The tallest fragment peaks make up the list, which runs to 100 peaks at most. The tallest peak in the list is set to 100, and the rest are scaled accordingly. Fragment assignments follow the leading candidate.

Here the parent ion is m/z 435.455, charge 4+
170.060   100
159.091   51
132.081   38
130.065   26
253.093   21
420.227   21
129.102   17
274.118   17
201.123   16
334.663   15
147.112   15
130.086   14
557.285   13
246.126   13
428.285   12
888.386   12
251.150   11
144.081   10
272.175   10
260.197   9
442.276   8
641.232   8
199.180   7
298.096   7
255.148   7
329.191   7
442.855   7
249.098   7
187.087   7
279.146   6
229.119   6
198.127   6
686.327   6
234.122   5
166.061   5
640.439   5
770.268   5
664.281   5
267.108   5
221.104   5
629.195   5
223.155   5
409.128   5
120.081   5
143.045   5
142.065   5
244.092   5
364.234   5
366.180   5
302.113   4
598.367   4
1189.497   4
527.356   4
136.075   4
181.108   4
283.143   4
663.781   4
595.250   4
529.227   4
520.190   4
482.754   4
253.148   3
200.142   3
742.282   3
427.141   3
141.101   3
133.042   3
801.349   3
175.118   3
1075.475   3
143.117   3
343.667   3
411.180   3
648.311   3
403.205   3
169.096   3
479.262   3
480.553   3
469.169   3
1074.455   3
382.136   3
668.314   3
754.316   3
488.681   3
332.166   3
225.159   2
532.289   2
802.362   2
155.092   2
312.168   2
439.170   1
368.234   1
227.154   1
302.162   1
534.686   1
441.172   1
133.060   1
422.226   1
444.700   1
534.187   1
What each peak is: [(147.112, "y1"), (260.197, "y2"), (420.227, "y3"), (557.285, "y4"), (279.146, "y4(2+)"), (686.327, "y5"), (343.667, "y5(2+)"), (801.349, "y6"), (888.386, "y7"), (444.700, "y7(2+)"), (1074.455, "y8"), (1189.497, "y9"), (595.250, "y9(2+)"), (663.781, "y10(2+)"), (442.855, "y10(3+)"), (480.553, "y11(3+)"), (129.102, "y1-18"), (130.086, "y1-17"), (668.314, "y5-18"), (334.663, "y5-18(2+)"), (529.227, "y8-17(2+)"), (272.175, "a2"), (364.234, "int ILH"), (366.180, "int LHD"), (382.136, "int DEH"), (409.128, "int EHC(+57.02)-18"), (411.180, "int HC(+57.02)I"), (427.141, "int EHC(+57.02)"), (439.170, "int HDW"), (469.169, "int SDEH"), (479.262, "int ILHD"), (133.042, "imm(C(cam))"), (159.091, "imm(W)"), (664.281, "y10(2+) M+1")]
ID: WILHDWSDEHC(+57.02)IK (prob. 0.99)
Modifications: carbamidomethylation on C11
Monoisotopic mass: 1737.7933 Da
Bond coverage: 11 of 12
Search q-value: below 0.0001
Protein match: Inositol methyltransferase (LOC100812768, G9I8U0)
Taxon: Glycine max
Measured neutral mass: 1737.791 Da
Stretches of unproven order: W1-I2

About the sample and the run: The sample under study is from Glycine max. Recorded for this sample: material: leaf; setting: growth chamber, vermiculite; time: 28 days after planting. Proteins were digested with trypsin. Acquisition instrument: Q Exactive HF.